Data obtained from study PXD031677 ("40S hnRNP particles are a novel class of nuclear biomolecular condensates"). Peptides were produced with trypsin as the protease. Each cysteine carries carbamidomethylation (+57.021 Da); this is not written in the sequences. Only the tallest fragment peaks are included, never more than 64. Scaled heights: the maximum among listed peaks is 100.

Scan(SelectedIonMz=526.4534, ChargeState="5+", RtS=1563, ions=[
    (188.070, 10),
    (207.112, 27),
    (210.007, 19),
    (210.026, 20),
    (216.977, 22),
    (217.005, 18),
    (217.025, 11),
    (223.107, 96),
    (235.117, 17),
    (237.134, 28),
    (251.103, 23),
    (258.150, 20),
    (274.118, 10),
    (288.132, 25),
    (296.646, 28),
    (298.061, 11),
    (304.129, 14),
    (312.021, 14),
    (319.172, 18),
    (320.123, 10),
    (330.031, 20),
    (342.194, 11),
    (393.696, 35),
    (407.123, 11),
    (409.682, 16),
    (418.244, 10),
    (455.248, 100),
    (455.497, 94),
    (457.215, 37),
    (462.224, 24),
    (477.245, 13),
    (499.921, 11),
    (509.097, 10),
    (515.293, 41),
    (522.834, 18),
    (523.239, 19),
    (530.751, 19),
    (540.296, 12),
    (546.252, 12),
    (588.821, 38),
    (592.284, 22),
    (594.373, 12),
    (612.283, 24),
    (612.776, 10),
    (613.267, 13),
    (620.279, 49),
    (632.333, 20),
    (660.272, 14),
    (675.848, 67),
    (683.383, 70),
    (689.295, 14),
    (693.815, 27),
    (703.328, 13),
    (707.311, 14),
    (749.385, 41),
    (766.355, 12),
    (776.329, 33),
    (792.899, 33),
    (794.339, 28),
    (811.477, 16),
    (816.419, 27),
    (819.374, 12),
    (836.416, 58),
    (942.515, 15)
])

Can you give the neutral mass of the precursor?
2627.231 Da [(m/z − 1.00728) × 5].

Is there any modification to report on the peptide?
No modification to report.

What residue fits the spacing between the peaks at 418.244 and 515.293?
The two peaks differ by 97.049; this matches proline (P), residue mass 97.053.

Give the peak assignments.
y3 at 319.172 | y4 at 418.244 | y5 at 515.293 | y5++ at 258.150 | y7 at 683.383 | y7++ at 342.194 | y8 at 811.477 | y9 at 942.515 | y10++ at 540.296 | y11++ at 588.821 | y12++ at 632.333 | y13++ at 675.848 | y14++ at 749.385 | y14+++ at 499.921 | y15++ at 792.899 | y16++ at 836.416 | b4 at 457.215 | b5 at 620.279 | b6 at 707.311 | b7 at 794.339 | b6-H2O at 689.295 | b7-H2O at 776.329 | a5 at 592.284 | YS-CO internal at 223.107 | PH internal at 235.117 | YS internal at 251.103

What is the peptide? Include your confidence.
{"GRENYSSYSSFSSPHMKPAPVGSR": 0.99}